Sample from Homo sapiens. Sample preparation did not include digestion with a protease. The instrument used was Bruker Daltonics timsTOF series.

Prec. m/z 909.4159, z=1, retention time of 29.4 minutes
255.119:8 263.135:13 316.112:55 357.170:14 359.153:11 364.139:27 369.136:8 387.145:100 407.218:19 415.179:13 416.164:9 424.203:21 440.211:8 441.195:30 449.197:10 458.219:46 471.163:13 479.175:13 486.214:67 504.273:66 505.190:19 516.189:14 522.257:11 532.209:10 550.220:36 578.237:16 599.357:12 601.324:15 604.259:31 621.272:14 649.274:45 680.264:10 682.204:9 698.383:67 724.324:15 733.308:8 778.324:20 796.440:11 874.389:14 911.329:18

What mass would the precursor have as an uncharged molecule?
Take the m/z, subtract 1.00728, multiply what remains by 1, and you get 908.409 Da.

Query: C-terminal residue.
That is leucine or isoleucine (L/I).

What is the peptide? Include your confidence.
AEDAVYEL
Assignment confidence: near certain

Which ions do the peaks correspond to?
424.203  y(3) +YEL
316.112  b(3) +AED
387.145  b(4) +A
486.214  b(5) +V
649.274  b(6) +Y
778.324  b(7) +E
369.136  b(4)-H2O
359.153  a(4)
458.219  a(5)
621.272  a(6)
415.179  int EDAV
449.197  int DAVY

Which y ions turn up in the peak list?
y3.